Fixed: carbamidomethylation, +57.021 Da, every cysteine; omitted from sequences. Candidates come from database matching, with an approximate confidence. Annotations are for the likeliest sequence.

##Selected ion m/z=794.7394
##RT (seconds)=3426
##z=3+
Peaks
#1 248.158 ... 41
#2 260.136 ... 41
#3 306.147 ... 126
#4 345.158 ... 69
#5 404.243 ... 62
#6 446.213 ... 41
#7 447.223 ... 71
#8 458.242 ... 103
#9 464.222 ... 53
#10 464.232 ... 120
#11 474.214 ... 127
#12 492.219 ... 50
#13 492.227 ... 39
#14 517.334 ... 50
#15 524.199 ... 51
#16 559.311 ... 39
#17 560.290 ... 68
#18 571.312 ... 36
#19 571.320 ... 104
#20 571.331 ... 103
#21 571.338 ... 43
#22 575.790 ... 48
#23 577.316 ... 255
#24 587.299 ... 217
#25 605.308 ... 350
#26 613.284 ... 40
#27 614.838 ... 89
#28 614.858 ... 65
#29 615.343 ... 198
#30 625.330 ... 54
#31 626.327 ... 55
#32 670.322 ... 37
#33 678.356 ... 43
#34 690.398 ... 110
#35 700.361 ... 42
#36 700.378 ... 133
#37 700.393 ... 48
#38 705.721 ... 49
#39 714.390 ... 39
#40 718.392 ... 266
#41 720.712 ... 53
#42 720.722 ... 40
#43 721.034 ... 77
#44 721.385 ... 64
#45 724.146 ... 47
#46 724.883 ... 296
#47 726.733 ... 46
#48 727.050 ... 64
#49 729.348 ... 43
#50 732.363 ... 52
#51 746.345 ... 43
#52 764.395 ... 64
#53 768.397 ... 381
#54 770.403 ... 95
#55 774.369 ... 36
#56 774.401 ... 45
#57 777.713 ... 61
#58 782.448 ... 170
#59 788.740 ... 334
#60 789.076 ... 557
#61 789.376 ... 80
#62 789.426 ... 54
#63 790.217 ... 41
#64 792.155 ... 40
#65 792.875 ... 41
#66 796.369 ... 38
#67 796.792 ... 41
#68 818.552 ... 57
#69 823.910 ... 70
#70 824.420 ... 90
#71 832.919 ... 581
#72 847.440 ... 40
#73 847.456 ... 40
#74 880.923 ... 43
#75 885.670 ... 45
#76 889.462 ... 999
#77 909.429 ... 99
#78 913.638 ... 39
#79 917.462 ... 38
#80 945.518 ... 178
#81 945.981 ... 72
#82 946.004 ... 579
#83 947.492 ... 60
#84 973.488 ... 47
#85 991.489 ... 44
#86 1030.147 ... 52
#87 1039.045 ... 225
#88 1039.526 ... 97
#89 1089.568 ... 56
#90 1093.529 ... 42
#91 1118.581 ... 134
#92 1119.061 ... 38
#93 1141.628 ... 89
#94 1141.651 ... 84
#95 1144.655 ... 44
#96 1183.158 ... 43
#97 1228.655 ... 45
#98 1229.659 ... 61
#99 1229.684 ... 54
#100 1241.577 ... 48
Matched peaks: y2 = 248.158; y5 = 517.334; y7 = 782.448; y8 = 945.518; y10 = 1141.628; y10 2+ = 571.320; y11 = 1228.655; y11 2+ = 614.838; y13 2+ = 724.883; y14 2+ = 768.397; y15 2+ = 832.919; y16 2+ = 889.462; y17 2+ = 946.004; y18 2+ = 1039.045; y19 2+ = 1089.568; b3 = 306.147; b4 = 492.227; b5 = 605.308; b6 = 718.392; b7 = 847.440; b9 = 991.489; b11 = 1241.577; y15-H2O 2+ = 823.910; b4-H2O = 474.214; b5-H2O = 587.299; b6-H2O = 700.378; b9-H2O = 973.488; a4 = 464.232; a5 = 577.316; a6 = 690.398; parent-H2O 3+ = 788.740; parent-NH3 3+ = 789.076; GTW internal = 345.158; YSPV internal = 447.223; GTWL internal = 458.242; y11 isotope = 1229.659
Candidate peptides:
1. FGTWLLESGYSPVYQHLGVTK - near certain, 99%
Elemental formula: C113H164N26O31 | Monoisotopic mass: 2381.2056 Da | Backbone bonds with an ion: 14 of 20 | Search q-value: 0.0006 | Protein match: 1-deoxy-D-xylulose-5-phosphate synthase (NEF87_004248, A0ABY6HWR4) | Protein positions: 589-609 | Protein's organism: Candidatus Lokiarchaeum | Measured neutral mass: 2381.196 Da

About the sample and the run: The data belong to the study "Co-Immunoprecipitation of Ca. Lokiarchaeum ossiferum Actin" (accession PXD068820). In terms of species, the sample is from Candidatus Lokiarchaeum ossiferum. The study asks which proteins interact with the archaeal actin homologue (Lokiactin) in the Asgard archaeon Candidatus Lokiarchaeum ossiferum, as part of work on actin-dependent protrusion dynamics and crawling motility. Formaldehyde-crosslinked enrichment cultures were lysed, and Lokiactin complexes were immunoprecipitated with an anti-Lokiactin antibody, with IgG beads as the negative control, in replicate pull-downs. Conditions of this sample: material: formaldehyde-crosslinked cell lysate; treatment: IgG beads (control); extract: immunoprecipitation, on-bead digest. Enzyme: trypsin. The mass spectrometer used for acquisition was timsTOF HT.